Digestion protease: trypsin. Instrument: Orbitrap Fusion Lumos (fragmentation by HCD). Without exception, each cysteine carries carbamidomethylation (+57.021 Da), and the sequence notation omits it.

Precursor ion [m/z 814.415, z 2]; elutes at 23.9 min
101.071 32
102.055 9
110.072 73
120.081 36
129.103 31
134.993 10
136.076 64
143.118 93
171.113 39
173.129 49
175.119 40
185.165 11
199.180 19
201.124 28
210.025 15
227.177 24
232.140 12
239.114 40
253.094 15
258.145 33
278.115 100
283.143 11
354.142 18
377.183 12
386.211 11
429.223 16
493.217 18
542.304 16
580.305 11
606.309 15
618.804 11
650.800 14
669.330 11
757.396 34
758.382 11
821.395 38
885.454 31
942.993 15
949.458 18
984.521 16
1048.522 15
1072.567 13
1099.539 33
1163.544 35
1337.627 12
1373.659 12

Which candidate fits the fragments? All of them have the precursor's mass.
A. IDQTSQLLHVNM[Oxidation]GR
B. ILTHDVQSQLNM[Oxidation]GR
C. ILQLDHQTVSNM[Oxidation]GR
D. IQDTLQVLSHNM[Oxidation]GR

ILTHDVQSQLNM[Oxidation]GR, labeled B. b and y ions matched: 3 for A, 11 for B, 4 for C and 3 for D.

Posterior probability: 0.99
Peak assignments: 110.07: Imm-H, 175.12: y1, 821.40: y7, 1163.54: y10, 757.40: y7-CH4SO, 101.07: Imm-Q, 885.45: y8-CH4SO, 227.18: b2, 199.18: a2, 493.22: y4, 354.14: int. THD, 949.46: y8, 429.22: y4-CH4SO, 542.30: y5-CH4SO, 984.52: y9-CH4SO, 606.31: y5, 1048.52: y9, 650.80: y11^2+, 232.14: y2, 580.31: b5